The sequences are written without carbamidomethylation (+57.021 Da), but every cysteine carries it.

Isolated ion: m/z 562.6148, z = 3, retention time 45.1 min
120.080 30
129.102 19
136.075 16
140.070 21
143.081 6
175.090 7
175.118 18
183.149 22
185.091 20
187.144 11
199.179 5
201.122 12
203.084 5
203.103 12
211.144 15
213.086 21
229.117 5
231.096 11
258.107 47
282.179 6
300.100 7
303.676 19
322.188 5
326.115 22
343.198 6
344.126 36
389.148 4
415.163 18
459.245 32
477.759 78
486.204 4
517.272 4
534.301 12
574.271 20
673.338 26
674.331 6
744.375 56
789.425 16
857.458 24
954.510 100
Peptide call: ETMAADLPLAVDHFR
Estimated probability: 99%
PTMs: none
Formula: C74H116N20O23S
Intensity explained: 79%
Observed mass: 1684.823 Da
Residues whose order the peaks leave open: E1-T2, M3-D6
Peak labels: 120.08 = imm(F); 143.08 = int(AA); 175.09 = int(MA-CO); 175.12 = y1; 183.15 = int(LP-CO); 201.12 = int(DL-CO); 203.08 = int(MA); 203.10 = a2; 211.14 = int(LP); 213.09 = b2-H2O; 229.12 = int(DL); 231.10 = b2; 258.11 = int(AAD); 282.18 = int(PLA); 322.19 = y2; 344.13 = b3-H2O; 389.15 = int(MAAD); 415.16 = b4-H2O; 459.25 = y3; 477.76 = y8++; 486.20 = b5-H2O; 534.30 = y9++; 574.27 = y4; 673.34 = y5; 744.38 = y6; 857.46 = y7; 954.51 = y8

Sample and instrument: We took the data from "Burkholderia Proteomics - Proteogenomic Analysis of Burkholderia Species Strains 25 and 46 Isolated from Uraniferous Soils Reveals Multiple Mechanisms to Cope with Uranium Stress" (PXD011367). In terms of species, the sample is from Burkholderia sp. H5.7(2011). Recorded for this sample: strain: SRS-46; genome: SAMN08567954; material: cells; treatment: uranyl nitrate; dose: 1000 µM uranium; time: 1 day; medium: 4 M medium with 0.04% yeast extract. The proteins had been digested by trypsin. Measurements were performed with Q Exactive as the instrument.